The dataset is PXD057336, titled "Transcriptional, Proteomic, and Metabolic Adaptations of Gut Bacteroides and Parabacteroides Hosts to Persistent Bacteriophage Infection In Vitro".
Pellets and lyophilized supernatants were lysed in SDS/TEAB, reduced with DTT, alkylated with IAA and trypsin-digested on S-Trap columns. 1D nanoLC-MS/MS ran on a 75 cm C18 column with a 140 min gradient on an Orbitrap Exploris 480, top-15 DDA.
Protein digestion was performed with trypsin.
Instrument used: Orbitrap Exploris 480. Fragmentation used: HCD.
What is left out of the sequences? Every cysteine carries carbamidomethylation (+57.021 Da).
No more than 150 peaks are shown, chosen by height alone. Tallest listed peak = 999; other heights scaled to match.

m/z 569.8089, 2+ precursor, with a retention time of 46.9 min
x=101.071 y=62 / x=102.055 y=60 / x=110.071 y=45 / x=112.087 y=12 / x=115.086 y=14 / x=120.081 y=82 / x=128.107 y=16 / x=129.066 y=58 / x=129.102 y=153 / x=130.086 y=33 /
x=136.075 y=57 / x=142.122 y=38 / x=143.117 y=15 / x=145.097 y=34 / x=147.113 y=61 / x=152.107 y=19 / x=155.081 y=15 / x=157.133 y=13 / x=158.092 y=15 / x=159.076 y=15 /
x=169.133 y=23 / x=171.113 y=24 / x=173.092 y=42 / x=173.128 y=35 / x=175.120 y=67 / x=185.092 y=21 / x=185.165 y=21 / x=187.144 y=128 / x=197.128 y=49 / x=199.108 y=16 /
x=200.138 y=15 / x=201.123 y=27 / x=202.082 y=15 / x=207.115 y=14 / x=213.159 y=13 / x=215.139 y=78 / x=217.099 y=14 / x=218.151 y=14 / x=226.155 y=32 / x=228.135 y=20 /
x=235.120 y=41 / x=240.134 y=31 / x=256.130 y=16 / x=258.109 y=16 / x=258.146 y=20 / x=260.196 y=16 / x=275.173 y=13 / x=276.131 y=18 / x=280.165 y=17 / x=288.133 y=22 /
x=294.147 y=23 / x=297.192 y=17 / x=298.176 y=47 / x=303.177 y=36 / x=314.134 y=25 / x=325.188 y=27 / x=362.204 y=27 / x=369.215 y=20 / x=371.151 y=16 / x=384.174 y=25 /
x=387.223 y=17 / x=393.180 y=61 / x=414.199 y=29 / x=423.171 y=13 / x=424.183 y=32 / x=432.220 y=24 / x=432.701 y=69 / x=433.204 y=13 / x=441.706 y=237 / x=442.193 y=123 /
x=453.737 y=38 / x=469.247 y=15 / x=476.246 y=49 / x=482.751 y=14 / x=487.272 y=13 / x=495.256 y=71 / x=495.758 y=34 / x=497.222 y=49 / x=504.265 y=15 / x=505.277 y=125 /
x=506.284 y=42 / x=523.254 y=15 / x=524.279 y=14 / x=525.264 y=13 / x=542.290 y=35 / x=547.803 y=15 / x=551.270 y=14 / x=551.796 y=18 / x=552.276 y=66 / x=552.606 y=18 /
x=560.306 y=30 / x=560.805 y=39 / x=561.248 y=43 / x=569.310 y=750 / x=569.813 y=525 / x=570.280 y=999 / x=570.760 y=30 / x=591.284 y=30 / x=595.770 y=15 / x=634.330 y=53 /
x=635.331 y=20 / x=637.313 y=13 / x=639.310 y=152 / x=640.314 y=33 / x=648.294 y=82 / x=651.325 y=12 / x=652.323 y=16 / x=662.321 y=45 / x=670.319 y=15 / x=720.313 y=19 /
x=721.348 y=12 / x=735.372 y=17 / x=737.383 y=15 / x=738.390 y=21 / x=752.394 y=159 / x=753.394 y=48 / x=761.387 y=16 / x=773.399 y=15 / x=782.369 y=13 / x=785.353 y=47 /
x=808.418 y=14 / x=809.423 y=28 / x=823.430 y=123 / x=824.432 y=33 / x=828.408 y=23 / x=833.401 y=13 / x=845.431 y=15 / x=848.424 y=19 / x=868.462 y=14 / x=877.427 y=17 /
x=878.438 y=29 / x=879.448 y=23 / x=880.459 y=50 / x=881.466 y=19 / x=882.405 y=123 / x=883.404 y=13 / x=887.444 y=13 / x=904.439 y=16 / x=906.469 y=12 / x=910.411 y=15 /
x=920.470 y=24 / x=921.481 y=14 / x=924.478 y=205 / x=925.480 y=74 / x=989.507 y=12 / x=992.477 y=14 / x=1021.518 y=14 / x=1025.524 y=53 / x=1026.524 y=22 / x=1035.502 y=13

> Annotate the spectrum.
147.113 is y(1)+ +K | 218.151 is y(2)+ +A | 275.173 is y(3)+ +G | 362.204 is y(4)+ +S | 476.246 is y(5)+ +N | 639.310 is y(6)+ +Y | 752.394 is y(7)+ +L | 823.430 is y(8)+ +A | 924.478 is y(9)+ +T | 1025.524 is y(10)+ +T | 215.139 is b(2)+ +LT | 387.223 is b(4)+ +TA | 129.102 is y(1)-H2O+ | 130.086 is y(1)-NH3+ | 200.138 is y(2)-H2O+ | 201.123 is y(2)-NH3+ | 258.146 is y(3)-NH3+ | 735.372 is y(7)-NH3+ | 906.469 is y(9)-H2O+ | 453.737 is y(9)-H2O++ | 504.265 is y(10)-H2O++ | 197.128 is b(2)-H2O+ | 298.176 is b(3)-H2O+ | 369.215 is b(4)-H2O+ | 904.439 is b(9)-NH3+ | 187.144 is a(2)+ | 560.805 is prec-H2O++ | 136.075 is imm. Y | 640.314 is y(6)+ isotope | 753.394 is y(7)+ isotope | 824.432 is y(8)+ isotope | 925.480 is y(9)+ isotope | 1026.524 is y(10)+ isotope

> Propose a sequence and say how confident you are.
LTTALYNSGAK
Conf.: 99%

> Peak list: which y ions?
y1, y2, y3, y4, y5, y6, y7, y8, y9 and y10.

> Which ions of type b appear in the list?
b2 and b4.